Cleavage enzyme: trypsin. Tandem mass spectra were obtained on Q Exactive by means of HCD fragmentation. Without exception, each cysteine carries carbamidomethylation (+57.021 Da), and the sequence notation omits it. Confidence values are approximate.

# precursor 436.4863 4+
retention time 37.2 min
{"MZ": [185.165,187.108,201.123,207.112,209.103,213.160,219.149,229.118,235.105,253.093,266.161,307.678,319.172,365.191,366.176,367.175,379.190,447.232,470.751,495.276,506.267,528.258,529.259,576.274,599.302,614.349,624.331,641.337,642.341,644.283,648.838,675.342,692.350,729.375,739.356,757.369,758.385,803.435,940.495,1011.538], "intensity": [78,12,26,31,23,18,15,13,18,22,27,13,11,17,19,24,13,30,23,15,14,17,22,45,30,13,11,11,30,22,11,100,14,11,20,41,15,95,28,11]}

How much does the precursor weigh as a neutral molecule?
1741.916 Da, i.e. (m/z − 1.00728) × 4.

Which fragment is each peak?
319.172 y3 +GSR, 447.232 y4 +Q, 576.274 y5 +E, 675.342 y6 +V, 1011.538 y9 +AHK, 506.267 y9++, 599.302 y11++ +AD, 692.350 y13++ +SV, 213.160 b2 +LV, 803.435 b8, 940.495 b9 +H, 470.751 b9++, 648.838 b12++ +KVE, 757.369 y14-NH3++, 185.165 a2, 187.108 internal SV, 201.123 internal VE-CO, 207.112 internal FS-CO, 209.103 internal AH, 229.118 internal VE, 235.105 internal FS, 266.161 internal HK

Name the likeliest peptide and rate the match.
LVFSVADAHKVEQGSR [high, 99%]

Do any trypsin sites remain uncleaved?
Count: 1. Location: after K10.

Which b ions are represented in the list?
b2, b8, b9 and b12.